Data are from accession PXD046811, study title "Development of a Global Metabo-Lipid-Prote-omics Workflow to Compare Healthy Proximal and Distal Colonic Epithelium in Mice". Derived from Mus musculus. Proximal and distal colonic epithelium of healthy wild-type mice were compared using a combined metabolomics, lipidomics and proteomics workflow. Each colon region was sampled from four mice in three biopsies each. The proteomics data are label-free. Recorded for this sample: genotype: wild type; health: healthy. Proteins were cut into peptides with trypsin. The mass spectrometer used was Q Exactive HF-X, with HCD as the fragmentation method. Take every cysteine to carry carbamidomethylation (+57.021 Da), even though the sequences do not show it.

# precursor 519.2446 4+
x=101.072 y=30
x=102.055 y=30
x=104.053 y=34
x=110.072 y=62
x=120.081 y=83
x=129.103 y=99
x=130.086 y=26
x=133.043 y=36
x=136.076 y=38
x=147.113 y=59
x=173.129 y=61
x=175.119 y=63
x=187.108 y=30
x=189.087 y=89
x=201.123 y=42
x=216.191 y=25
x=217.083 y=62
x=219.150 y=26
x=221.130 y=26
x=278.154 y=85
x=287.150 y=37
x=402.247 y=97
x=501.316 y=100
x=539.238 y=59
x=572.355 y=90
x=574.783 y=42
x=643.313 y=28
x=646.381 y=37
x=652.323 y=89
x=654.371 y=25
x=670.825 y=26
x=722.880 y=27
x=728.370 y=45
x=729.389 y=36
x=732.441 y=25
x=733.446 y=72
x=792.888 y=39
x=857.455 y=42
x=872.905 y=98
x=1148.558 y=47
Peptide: ISECEAVHPVKNWMDMK
Conf.: high
Other candidates: nothing close
Modified residues: only the fixed ones | Monoisotopic mass: 2072.9482 Da | Explained intensity: 40% | Bond coverage: 8 of 16 | Protein match: Malonyl-CoA decarboxylase, mitochondrial (Mlycd, Q99J39) | Location: 211-227 | Organism: Mus musculus | Precursor neutral mass: 2072.949 Da | Stretches of unproven order: I1-S2, A6-V7, P9-D15
Fragment annotation:
129.103  y1-H2O
872.905  y14^2
278.154  y2
110.072  imm(H)
173.129  a2
147.113  y1
1148.558  y9
728.370  y12^2
574.783  y9^2
201.123  b2
792.888  y13^2
133.043  imm(C(cam))
104.053  imm(M)
102.055  imm(E)
643.313  y10^2
130.086  y1-NH3
Likely also present: VFRLPEDQAVINR, charge 3, m/z 519.62; its peaks: y1 175.119, y3 402.247, y4 501.316, y5 572.355, b7 857.455